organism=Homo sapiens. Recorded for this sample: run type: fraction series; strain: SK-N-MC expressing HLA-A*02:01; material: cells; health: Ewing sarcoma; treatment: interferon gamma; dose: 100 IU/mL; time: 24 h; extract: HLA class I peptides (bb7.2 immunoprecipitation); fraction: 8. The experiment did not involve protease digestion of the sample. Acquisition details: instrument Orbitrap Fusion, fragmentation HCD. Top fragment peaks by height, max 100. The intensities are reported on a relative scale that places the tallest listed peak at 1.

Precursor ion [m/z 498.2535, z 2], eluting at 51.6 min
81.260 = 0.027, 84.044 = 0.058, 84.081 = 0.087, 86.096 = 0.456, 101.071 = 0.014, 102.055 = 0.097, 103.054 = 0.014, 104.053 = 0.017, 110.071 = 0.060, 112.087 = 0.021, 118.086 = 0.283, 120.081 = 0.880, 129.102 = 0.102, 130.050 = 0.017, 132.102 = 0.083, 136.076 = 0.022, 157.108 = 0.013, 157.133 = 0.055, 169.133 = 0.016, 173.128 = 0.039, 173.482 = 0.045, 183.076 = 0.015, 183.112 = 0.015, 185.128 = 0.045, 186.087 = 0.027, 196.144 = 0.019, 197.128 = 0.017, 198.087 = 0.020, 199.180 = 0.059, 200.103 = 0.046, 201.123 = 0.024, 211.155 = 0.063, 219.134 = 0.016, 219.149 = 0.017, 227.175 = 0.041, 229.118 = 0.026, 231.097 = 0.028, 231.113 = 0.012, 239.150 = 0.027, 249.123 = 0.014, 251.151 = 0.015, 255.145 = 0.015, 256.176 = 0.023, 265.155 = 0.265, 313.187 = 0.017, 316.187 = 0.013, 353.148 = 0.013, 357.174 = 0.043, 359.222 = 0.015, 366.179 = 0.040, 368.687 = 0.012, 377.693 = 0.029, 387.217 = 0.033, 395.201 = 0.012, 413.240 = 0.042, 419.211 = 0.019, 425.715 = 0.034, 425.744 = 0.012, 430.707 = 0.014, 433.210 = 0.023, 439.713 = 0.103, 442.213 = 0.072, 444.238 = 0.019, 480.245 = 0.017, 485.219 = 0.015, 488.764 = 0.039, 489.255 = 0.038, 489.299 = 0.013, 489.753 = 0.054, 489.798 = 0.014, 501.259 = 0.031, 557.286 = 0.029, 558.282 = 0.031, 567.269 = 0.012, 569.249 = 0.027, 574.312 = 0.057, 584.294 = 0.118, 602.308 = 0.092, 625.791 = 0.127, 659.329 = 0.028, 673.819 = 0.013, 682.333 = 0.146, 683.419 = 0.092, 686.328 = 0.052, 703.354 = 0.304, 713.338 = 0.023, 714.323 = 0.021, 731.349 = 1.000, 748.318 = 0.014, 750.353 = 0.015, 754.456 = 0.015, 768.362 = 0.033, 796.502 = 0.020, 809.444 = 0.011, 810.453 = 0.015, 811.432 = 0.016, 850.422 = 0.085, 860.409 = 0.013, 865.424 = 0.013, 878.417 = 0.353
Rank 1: RVMGGTEFV (0.99)
PTMs: none
Precursor error: +1.9 ppm
Intensity explained: 60%
Cleavages seen: 7 of 8
Protein: Protein APCDD1 (APCDD1, Q8J025)
Residues: 355-363
Order not shown by the fragments: R1-V2
Peak assignments:
- 84.04: E-H2O immonium
- 102.06: E immonium
- 104.05: M immonium
- 112.09: R-NH3 immonium
- 118.09: y(1)+
- 120.08: F immonium
- 231.10: int. TE
- 239.15: b(2)-NH3+
- 256.18: b(2)+
- 265.16: y(2)+
- 357.17: b(7)-H2O++
- 359.22: a(3)+
- 366.18: b(7)++
- 387.22: b(3)+
- 430.71: b(8)-H2O++
- 439.71: b(8)++
- 444.24: b(4)+
- 501.26: b(5)+
- 574.31: a(6)+
- 584.29: b(6)-H2O+
- 602.31: b(6)+
- 703.35: a(7)+
- 713.34: b(7)-H2O+
- 714.32: b(7)-NH3+
- 731.35: b(7)+
- 850.42: a(8)+
- 860.41: b(8)-H2O+
- 878.42: b(8)+